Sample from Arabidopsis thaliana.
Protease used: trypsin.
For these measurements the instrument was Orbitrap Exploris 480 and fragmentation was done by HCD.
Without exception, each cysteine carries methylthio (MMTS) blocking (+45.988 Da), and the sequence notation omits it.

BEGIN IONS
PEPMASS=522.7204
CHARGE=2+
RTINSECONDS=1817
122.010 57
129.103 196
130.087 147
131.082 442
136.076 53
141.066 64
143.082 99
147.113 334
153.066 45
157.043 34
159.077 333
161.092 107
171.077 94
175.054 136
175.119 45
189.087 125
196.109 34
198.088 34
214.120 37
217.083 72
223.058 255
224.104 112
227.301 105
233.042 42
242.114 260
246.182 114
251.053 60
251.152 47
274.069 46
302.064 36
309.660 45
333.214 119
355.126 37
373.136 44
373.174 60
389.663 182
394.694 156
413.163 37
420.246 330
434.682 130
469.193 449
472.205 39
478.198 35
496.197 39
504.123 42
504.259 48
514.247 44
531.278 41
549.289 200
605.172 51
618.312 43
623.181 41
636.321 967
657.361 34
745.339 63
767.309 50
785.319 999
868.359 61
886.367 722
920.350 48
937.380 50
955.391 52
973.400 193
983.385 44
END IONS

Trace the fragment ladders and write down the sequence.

The precursor ion (m/z 522.7204, charge 2+) has a neutral mass of 1043.426 Da.

y ladder as read from the C-terminus, with water plus a proton (19.018) as the base:
y1 147.113: +128.095 = K
y2 246.182: +99.069 = V
y3 333.214: +87.032 = S
y4 420.246: +87.032 = S
y5 549.289: +129.043 = E
y6 636.321: +87.032 = S
y7 785.319: +148.998 = C(+45.99)
y8 886.367: +101.048 = T
y9 973.400: +87.033 = S
Whole peptide (MH+) minus the last y ion: 71.03 = A

It matches ASTCSESSVK, which is 1043.426 Da by calculation.

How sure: near certain
Assigned peaks:
129.10,y(1)-H2O
130.09,y(1)-NH3
131.08,a(2)
141.07,b(2)-H2O
147.11,y(1)
159.08,b(2)
161.09,int ST-CO
171.08,int ST-H2O
189.09,int ST
217.08,int SE
223.06,int TC-CO
233.04,int TC-H2O
242.11,b(3)-H2O
246.18,y(2)
251.05,int TC
309.66,y(6)-H2O^2
333.21,y(3)
420.25,y(4)
434.68,y(8)-H2O^2
478.20,y(9)-H2O^2
531.28,y(5)-H2O
549.29,y(5)
618.31,y(6)-H2O
636.32,y(6)
767.31,y(7)-H2O
785.32,y(7)
868.36,y(8)-H2O
886.37,y(8)
955.39,y(9)-H2O
973.40,y(9)